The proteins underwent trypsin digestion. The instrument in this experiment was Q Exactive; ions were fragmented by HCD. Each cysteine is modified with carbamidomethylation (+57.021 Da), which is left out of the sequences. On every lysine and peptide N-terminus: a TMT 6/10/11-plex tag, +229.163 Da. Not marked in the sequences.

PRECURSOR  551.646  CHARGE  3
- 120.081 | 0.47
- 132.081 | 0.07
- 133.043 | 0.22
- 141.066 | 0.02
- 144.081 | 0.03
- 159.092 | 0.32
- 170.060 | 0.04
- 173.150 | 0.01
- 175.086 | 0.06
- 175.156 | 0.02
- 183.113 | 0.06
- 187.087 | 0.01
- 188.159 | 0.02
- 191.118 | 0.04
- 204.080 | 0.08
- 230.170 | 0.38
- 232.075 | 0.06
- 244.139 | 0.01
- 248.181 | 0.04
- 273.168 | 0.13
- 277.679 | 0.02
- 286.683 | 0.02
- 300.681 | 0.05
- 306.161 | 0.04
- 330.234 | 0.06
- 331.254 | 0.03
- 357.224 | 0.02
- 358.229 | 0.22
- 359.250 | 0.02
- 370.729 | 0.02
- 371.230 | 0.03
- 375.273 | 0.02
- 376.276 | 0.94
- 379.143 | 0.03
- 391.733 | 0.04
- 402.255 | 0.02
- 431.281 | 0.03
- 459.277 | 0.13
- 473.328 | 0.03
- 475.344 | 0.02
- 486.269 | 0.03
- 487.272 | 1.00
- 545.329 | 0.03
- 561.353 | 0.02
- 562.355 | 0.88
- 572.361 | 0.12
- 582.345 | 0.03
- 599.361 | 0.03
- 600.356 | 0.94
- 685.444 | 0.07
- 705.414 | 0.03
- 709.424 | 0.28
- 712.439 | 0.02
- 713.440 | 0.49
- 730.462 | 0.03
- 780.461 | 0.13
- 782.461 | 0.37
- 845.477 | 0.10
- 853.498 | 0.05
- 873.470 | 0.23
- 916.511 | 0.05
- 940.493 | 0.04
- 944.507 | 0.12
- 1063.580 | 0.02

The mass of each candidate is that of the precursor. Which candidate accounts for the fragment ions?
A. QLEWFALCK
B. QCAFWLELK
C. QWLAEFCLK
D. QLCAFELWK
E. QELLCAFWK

Answer: E
Ion types: b and y; matched: 3 for A, 2 for B, 2 for C, 3 for D and 11 for E.

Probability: 99%
Marked peaks: imm(F) at 120.081; imm(C(cam)) at 133.043; imm(W) at 159.092; int(CA-CO) at 204.080; intact tag at 230.170; int(CA) at 232.075; y2-NH3++ at 273.168; a1 at 330.234; b1 at 358.229; y1-NH3 at 359.250; y1 at 376.276; int(CAF) at 379.143; a2 at 459.277; b2 at 487.272; y2-NH3 at 545.329; y2 at 562.355; a3 at 572.361; b3-H2O at 582.345; b3 at 600.356; a4 at 685.444; y3 at 709.424; b4 at 713.440; y4 at 780.461; a5 at 845.477; b5 at 873.470; a6 at 916.511; y5 at 940.493; b6 at 944.507